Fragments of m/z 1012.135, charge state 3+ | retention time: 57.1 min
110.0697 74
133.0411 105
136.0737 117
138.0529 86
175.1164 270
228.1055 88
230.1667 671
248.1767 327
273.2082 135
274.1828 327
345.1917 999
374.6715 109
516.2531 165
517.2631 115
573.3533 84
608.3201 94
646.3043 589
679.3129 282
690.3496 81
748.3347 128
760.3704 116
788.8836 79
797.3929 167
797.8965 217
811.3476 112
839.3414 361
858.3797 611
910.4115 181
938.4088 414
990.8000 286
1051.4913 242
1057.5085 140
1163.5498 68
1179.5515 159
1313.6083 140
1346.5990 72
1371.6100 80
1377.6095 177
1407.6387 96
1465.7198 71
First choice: [+229.1629]-N[+0.9840]GNYC[+57.0215]VLQM[+15.9949]DQSYK[+229.1629]PDENEVR, probability 99%
Modified residues: a TMT 6/10/11-plex tag on the N-terminus, deamidation on N1, carbamidomethylation on C5, oxidation on M9 and a TMT 6/10/11-plex tag on K14 | Chemical formula: C122[13C]8H202N32[15N]2O45S2 | Bonds covered: 15 of 20 | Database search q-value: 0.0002 | Neutral mass: 3033.383 Da
Marked peaks:
y1: 175.1164
y2: 274.1828
y4: 517.2631
y5: 646.3043
y7: 858.3797
y8++: 608.3201
y10: 1465.7198
y11++: 797.3929
b1: 345.1917
b3: 516.2531
b4: 679.3129
b5: 839.3414
b6: 938.4088
b7: 1051.4913
b8: 1179.5515
y11-NH3++: 788.8836
b10-CH4SO: 1377.6095
a5: 811.3476
a6: 910.4115
precursor-CH4SO+++: 990.8000
immonium C(cam): 133.0411
immonium Y: 136.0737
intact tag: 230.1667
y11++ isotope: 797.8965

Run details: The sample under study is from Mus musculus. Sample details: run type: fraction series; material: striatum; mixed conditions: vehicle + L-dopa and sitagliptin + L-dopa; fraction: fraction 09. Cleavage enzyme: trypsin. Acquisition: HCD on Orbitrap Exploris 240.